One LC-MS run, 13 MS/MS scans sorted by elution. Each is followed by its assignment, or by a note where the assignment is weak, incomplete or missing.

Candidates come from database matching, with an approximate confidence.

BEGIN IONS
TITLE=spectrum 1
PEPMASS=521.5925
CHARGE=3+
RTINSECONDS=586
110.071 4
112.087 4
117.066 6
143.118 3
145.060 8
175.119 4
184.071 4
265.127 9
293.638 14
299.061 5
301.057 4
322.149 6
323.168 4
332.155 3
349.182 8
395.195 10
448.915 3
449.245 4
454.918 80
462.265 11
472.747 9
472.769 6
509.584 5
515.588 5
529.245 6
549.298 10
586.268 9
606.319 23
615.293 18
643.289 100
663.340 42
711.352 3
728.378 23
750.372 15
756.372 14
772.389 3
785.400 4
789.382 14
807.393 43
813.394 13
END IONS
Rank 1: unassigned

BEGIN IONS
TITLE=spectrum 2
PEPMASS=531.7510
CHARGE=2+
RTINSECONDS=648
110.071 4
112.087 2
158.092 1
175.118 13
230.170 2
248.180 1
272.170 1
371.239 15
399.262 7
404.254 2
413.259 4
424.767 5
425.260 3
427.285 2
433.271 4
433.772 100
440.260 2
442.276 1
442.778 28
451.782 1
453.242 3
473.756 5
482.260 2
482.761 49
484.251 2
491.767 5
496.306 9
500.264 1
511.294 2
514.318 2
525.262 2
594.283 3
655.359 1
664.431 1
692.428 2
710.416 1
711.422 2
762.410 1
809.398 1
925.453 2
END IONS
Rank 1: unknown

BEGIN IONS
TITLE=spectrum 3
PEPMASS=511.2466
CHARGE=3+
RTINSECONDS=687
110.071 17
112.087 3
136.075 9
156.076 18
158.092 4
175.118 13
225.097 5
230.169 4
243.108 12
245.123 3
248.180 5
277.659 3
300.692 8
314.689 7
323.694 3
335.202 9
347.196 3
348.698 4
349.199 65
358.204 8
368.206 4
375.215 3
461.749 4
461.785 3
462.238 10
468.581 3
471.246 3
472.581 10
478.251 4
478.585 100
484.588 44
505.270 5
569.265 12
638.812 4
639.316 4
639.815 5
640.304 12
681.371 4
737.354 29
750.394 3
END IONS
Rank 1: unknown

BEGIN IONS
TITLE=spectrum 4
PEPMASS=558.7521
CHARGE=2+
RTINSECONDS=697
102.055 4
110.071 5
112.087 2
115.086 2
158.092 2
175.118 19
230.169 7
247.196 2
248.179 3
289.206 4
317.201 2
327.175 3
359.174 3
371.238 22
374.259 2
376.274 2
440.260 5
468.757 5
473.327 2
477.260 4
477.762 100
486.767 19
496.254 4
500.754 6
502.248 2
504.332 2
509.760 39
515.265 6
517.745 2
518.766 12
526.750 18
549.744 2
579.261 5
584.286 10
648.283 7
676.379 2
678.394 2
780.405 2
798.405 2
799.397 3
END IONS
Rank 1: [TMT6plex]-SM[Oxidation]DS[Phospho]PVR
Conf.: low, 50%
Fragment matches: 175.118 -> y1, 371.238 -> y3, 317.201 -> b1, 579.261 -> b3, 158.092 -> y1-NH3, 440.260 -> y4-H3PO4, 515.265 -> b3-CH4SO, 648.283 -> b4-H3PO4, 289.206 -> a1, 509.760 -> parent-H3PO4(2+), 526.750 -> parent-CH4SO(2+), 549.744 -> parent-H2O(2+), 112.087 -> R-NH3 immonium, 230.169 -> whole tag

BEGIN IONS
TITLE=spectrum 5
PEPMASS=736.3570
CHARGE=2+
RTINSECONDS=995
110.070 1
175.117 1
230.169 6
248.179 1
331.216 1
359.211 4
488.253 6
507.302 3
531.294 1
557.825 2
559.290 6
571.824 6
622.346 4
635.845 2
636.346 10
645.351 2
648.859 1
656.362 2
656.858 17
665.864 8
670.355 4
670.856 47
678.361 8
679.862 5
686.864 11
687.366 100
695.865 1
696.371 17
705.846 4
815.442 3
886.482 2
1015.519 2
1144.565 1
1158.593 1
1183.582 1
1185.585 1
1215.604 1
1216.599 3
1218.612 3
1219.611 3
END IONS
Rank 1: none found

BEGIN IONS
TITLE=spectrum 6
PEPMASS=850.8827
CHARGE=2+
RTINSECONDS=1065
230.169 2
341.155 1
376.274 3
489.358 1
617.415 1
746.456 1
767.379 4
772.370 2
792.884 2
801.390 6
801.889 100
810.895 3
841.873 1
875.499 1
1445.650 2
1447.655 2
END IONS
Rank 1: [TMT6plex]-S[Phospho]S[Phospho]DFEELQK[TMT6plex]
Conf.: low, 40%
Fragment matches: 376.274 -> y1, 617.415 -> y3, 746.456 -> y4, 875.499 -> y5, 801.889 -> parent-H3PO4(2+), 841.873 -> parent-H2O(2+), 230.169 -> whole tag

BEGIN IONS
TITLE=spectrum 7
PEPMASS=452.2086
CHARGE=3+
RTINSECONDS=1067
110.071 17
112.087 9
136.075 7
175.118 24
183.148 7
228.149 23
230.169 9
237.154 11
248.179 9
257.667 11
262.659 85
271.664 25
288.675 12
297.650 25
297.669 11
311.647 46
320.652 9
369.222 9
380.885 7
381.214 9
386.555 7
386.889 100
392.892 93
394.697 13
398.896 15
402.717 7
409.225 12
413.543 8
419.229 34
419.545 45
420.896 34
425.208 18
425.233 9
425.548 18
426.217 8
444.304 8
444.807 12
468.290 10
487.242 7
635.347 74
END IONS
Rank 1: [TMT6plex]-S[Phospho]RS[Phospho]PLYSR
Conf.: low, 50%
Fragment matches: 175.118 -> y1, 425.208 -> y3, 635.347 -> y5, 228.149 -> b2-H3PO4(2+), 311.647 -> b3-H3PO4(2+), 419.545 -> parent-H3PO4(3+), 112.087 -> R-NH3 immonium, 136.075 -> Y immonium, 230.169 -> whole tag

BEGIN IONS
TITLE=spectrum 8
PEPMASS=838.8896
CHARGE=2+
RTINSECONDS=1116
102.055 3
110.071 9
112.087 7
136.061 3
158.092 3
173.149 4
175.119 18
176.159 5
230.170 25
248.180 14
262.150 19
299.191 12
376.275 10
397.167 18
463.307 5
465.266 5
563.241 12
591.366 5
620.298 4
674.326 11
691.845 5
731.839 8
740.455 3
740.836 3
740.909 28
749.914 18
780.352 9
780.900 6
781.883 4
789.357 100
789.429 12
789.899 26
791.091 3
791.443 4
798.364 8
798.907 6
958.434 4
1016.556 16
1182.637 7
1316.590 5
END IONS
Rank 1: [TMT6plex]-S[Phospho]PS[Phospho]PQAEQSK[TMT6plex]
Conf.: high, 95%
Modifications: a TMT 6/10/11-plex tag on the N-terminus, phosphorylation on S1, phosphorylation on S3 and a TMT 6/10/11-plex tag on K10; Calculated monoisotopic mass: 1675.7625 Da; Mass error: +1.3 ppm; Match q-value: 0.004; Taxon: Danio rerio
Fragment matches: 376.275 -> y1, 463.307 -> y2, 591.366 -> y3, 791.443 -> y5, 1016.556 -> y7, 397.167 -> b1, 1182.637 -> y9-H3PO4, 563.241 -> b3-H3PO4, 789.899 -> parent-H3PO4(2+), 102.055 -> E immonium, 230.170 -> whole tag

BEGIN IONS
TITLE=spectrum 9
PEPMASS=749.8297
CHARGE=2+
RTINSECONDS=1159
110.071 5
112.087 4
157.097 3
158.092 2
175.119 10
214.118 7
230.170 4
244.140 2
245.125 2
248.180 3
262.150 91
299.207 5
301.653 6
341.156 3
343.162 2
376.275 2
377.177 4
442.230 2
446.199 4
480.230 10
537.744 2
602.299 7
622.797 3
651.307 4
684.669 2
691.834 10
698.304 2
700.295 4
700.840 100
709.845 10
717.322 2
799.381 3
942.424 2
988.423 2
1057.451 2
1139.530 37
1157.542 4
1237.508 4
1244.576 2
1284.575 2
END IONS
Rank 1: not identified

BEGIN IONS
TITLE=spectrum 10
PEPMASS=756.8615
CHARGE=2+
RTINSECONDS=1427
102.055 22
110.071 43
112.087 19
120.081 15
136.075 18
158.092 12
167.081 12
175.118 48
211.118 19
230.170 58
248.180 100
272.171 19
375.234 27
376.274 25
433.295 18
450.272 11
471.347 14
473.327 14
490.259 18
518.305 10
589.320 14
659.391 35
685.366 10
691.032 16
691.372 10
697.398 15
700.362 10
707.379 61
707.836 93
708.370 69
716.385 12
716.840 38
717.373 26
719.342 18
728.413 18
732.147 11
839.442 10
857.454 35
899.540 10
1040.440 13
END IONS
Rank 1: no peptide assigned

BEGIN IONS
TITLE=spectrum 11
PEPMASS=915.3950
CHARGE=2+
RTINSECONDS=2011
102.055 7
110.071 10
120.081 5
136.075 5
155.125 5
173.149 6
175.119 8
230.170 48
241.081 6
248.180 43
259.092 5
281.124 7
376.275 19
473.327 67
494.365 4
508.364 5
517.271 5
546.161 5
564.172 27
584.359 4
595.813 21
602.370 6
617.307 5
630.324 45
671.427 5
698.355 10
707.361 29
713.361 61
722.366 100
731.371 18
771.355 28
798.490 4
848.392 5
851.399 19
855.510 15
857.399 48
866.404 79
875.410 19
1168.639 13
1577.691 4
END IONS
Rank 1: unknown

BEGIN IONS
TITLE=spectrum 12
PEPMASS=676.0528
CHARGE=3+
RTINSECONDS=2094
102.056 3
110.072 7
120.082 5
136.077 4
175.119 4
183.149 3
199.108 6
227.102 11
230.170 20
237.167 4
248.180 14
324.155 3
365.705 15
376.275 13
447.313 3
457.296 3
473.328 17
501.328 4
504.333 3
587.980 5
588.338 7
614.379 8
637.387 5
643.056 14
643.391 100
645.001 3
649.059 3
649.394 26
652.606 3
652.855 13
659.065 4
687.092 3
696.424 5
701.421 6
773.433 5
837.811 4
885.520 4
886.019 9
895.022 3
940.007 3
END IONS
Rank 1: [TMT6plex]-GGIMIPEK[TMT6plex]S[Phospho]QAK[TMT6plex]
Conf.: moderate, 80%
Fragment matches: 376.275 -> y1, 447.313 -> y2, 457.296 -> b3, 588.338 -> b4, 701.421 -> b5, 501.328 -> y5-H3PO4(2+), 614.379 -> y7-H3PO4(2+), 643.391 -> parent-H3PO4(3+), 102.056 -> E immonium, 230.170 -> whole tag

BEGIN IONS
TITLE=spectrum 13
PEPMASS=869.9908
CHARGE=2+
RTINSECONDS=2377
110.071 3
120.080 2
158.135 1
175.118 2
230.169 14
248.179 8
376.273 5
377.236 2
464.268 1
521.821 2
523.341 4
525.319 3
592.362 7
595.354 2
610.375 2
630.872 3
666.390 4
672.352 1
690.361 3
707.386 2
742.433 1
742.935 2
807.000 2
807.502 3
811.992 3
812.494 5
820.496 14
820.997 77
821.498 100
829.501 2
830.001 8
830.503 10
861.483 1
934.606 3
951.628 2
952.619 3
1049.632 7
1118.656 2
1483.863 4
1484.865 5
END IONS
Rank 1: unassigned

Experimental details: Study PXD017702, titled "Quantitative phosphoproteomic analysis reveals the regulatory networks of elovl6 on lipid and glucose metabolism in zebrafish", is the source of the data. Sample from Danio rerio. Recorded for this sample: material: liver; extract: IMAC phosphopeptide enrichment; tmt mix: wild type and elovl6 knockout livers. Cleavage enzyme: trypsin. These are HCD spectra acquired on Q Exactive Plus.